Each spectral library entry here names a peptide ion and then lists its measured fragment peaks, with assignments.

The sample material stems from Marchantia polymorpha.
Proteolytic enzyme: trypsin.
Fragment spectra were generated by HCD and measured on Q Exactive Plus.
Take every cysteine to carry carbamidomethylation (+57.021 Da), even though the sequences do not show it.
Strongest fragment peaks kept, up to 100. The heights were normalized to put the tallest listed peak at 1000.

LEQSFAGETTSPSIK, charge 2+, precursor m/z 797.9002
```text
919.470; 1000 (y9)
990.506; 953 (y10)
444.280; 632 (y4)
1224.609; 542 (y12)
243.133; 438 (b2)
101.071; 414 (immonium Q)
1137.577; 409 (y11)
215.138; 378 (a2)
667.829; 300 (y13-H2O(2+))
733.409; 298 (y7)
371.192; 279 (b3)
531.312; 223 (y5)
216.097; 166 (QS internal)
862.446; 159 (y8)
147.112; 150 (y1)
632.362; 146 (y6)
120.081; 138 (immonium F)
258.107; 135 (EQ internal)
417.174; 132
198.087; 127 (QS-H2O internal)
440.214; 119 (b4-H2O)
1352.656; 118 (y13)
346.138; 115
240.097; 114 (EQ-H2O internal)
327.128; 111
474.193; 101
458.227; 100 (b4)
1335.628; 98
129.102; 92 (y1-H2O)
306.144; 91 (SFA internal)
901.452; 72 (y9-H2O)
345.151; 70
130.086; 66 (y1-NH3)
455.236; 66
199.071; 63
363.165; 62 (QSF internal)
605.293; 62 (b5)
260.196; 62 (y2)
330.180; 60
459.223; 60
235.107; 59 (SF internal)
188.103; 59 (QS-CO internal)
677.333; 58
110.057; 56
175.118; 56
577.295; 52 (a5)
587.279; 52 (b5-H2O)
373.136; 52
789.397; 51 (precursor-NH3(2+))
1206.584; 51 (y12-H2O)
446.200; 50
456.186; 50
722.316; 49
559.286; 48
676.319; 48 (b6)
542.267; 45
101.064; 43
136.076; 43
171.076; 43
545.233; 42
261.161; 42
492.209; 42 (EQSF internal)
547.219; 42
278.117; 41
434.204; 41 (QSFA internal)
659.325; 41
444.220; 39
844.412; 39
313.154; 38
347.229; 38 (y3)
185.091; 37 (SP internal)
102.055; 37 (immonium E)
428.190; 37
102.163; 35
1005.421; 34
473.239; 34
788.883; 33
972.499; 33 (y10-H2O)
201.122; 32 (SI internal)
548.270; 32
1334.659; 32 (y13-H2O)
179.048; 32
919.655; 31
563.244; 31
658.304; 31
475.183; 31
1083.554; 30
389.178; 30
183.111; 29 (SI-H2O internal)
771.358; 29
244.165; 29
724.364; 29
650.305; 29
147.076; 28
713.310; 28
676.831; 28 (y13(2+))
277.050; 27
816.409; 27
207.112; 27 (SF-CO internal)
386.159; 27
```
Estimated confidence: very strong